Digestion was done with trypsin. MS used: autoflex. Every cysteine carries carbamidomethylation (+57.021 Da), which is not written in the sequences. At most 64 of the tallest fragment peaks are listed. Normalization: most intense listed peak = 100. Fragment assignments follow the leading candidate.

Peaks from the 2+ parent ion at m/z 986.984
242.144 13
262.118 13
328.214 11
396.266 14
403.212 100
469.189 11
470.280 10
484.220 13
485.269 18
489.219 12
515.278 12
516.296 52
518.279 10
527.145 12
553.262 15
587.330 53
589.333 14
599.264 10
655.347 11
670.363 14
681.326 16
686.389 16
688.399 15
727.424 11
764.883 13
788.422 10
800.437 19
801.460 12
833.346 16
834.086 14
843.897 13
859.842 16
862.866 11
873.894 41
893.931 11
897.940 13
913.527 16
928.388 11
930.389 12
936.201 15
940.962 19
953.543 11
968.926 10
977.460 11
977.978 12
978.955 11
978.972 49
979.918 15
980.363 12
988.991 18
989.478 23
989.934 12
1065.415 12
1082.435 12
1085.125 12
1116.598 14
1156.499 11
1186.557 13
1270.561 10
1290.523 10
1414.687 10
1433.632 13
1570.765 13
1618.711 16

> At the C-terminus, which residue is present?
R (arginine).

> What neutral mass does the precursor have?
1971.953 Da = 2 × (m/z − 1.00728).

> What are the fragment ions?
m/z 403.21: y3
m/z 516.30: y4
m/z 587.33: y5
m/z 686.39: y6
m/z 800.44: y7
m/z 913.53: y8
m/z 1618.71: y14
m/z 873.89: y15(2+)
m/z 1570.77: b14
m/z 1156.50: b10-NH3
m/z 1270.56: b11-NH3
m/z 977.98: precursor-H2O(2+)

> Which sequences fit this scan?
LLQNCNDDSLNVALPMR 0.99

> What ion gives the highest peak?
mz=403.212; ion=y3; description=the last 3 residues (PMR), charge 1+

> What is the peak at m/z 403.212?
Identity of m/z 403.212: y3 - the last 3 residues (PMR), charge 1+.

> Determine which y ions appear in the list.
y3, y4, y5, y6, y7, y8, y14 and y15.

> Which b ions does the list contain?
b14.